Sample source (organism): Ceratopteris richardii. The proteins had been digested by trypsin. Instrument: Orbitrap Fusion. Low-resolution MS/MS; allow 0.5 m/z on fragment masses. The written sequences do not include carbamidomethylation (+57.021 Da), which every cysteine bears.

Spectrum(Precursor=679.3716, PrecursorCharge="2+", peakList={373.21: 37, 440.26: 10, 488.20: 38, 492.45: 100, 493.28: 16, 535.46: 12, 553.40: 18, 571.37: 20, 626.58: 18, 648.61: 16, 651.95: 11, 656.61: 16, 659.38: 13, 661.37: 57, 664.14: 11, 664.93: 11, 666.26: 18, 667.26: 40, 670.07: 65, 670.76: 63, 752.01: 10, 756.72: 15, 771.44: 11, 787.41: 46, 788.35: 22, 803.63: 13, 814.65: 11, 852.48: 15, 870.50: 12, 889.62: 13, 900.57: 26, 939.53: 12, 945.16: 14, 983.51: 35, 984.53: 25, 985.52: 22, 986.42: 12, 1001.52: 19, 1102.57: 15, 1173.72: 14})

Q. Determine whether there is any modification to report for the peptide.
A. No, there is none to report.

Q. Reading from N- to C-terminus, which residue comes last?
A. Lysine, written K.

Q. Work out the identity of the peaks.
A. 373.21 [y3 +PEK]; 488.20 [y4 +D]; 787.41 [y6 +LW]; 900.57 [y7 +I]; 1001.52 [y8 +T]; 1102.57 [y9 +T]; 1173.72 [y10 +A]; 571.37 [b6]; 870.50 [b8 +LW]; 492.45 [y8-H2O++]; 440.26 [b5-H2O]; 553.40 [b6-H2O]; 852.48 [b8-H2O]; 670.07 [p-H2O++]; 788.35 [y6 13C]

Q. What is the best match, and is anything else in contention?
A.
1. IAATTILWDPEK (prob. 99%)

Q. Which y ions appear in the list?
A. y3, y4, y6, y7, y8, y9 and y10.